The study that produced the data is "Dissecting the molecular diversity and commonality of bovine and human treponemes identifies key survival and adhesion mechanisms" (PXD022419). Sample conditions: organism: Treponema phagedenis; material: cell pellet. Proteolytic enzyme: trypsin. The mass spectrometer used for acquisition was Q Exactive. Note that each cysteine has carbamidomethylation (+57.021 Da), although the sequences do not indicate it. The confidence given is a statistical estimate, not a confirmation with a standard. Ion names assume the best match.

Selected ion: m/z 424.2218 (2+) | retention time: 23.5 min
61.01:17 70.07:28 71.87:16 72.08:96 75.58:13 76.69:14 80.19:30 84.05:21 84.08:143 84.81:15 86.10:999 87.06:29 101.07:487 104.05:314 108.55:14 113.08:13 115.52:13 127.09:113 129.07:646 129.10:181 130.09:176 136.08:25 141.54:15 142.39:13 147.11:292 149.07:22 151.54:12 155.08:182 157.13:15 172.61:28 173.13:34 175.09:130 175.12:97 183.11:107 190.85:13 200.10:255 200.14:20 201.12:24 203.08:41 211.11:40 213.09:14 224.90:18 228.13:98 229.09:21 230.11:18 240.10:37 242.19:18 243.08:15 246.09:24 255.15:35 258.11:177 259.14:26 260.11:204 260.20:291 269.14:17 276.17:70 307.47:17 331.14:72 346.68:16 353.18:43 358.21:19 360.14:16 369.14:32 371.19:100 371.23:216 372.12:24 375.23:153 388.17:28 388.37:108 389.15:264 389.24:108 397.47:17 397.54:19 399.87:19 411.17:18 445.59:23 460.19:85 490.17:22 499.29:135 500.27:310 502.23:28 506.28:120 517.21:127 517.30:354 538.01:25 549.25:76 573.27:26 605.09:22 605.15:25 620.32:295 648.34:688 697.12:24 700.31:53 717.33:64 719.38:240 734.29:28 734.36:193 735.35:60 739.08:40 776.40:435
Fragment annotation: {"84.05": "immonium E-18", "84.08": "immonium K-17", "86.10": "immonium L/I", "101.07": "a2", "104.05": "immonium M", "129.07": "b2", "129.10": "y1-18", "130.09": "y1-17", "147.11": "y1", "175.09": "internal AM-28", "200.10": "b3", "203.08": "internal AM", "230.11": "internal QE-28", "240.10": "internal QE-18", "242.19": "y2-18", "258.11": "internal QE", "260.11": "internal MQ", "260.20": "y2", "331.14": "b4", "353.18": "internal QEI-18", "371.19": "internal QEI", "371.23": "y3-18", "388.17": "internal GAMQ", "389.15": "internal MQE", "389.24": "y3", "460.19": "internal AMQE", "499.29": "y4-18", "500.27": "y4-17", "502.23": "internal MQEI", "517.30": "y4", "648.34": "y5", "719.38": "y6", "776.40": "y7"}
Peptide matches: {"AGAMQEIK": "99%"}
PTMs: none
Calculated mass: 846.4269 Da
Mass error: +2.5 ppm
Bonds covered: 7 of 7
Protein match: glycerophosphodiester phosphodiesterase (glpQ, A0AAE6IW36)
Order taken from the database: none